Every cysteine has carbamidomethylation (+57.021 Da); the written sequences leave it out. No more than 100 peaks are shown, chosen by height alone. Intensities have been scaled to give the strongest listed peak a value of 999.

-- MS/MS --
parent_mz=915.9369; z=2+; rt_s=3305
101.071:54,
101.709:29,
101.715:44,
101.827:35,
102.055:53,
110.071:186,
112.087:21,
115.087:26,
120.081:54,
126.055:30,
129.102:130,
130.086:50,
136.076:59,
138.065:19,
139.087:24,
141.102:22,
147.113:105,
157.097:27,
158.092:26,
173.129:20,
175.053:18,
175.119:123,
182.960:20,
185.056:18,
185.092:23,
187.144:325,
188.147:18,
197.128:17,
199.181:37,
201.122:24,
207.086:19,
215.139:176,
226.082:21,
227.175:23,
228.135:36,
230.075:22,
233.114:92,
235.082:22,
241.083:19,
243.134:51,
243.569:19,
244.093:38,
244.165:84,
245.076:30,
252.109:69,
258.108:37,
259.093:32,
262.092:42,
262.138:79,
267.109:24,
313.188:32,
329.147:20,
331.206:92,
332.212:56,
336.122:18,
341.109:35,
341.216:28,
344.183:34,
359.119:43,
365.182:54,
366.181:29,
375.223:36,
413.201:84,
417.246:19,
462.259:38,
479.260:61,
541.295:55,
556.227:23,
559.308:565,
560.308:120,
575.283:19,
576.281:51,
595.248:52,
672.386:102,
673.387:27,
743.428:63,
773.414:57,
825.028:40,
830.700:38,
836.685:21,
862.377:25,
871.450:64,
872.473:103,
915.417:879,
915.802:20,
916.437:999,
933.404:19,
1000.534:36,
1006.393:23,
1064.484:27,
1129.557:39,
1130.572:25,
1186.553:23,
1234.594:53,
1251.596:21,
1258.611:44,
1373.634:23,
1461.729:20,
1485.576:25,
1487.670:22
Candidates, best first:
  TLENDEEQEALPSLDK | secure
PTMs: none; Formula: C76H123N19O33; Calculated monoisotopic mass: 1829.8531 Da; Precursor mass error: +3.4 ppm; Explained intensity: 36%; Organism: Homo sapiens; Precursor neutral mass: 1829.859 Da
Marked peaks: 101.071: Imm-Q | 102.055: Imm-E | 129.102: y1-H2O | 130.086: y1-NH3 | 147.113: y1 | 187.144: a2 | 188.147: a2 M+1 | 197.128: b2-H2O | 215.139: b2 | 262.138: y2 | 329.147: internal QEA | 341.109: internal END-H2O | 344.183: b3 | 359.119: internal END | 375.223: y3 | 413.201: internal PSLD | 462.259: y4 | 541.295: y5-H2O | 556.227: b5-NH3 | 559.308: y5 | 560.308: y5 M+1 | 672.386: y6 | 673.387: y6 M+1 | 743.428: y7 | 872.473: y8 | 1000.534: y9 | 1129.557: y10 | 1258.611: y11 | 1373.634: y12 | 1487.670: y13

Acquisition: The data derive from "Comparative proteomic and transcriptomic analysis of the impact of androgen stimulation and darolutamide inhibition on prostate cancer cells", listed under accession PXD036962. The biological material was derived from Homo sapiens. Digested with trypsin. Run on Q Exactive Plus, fragmented with HCD.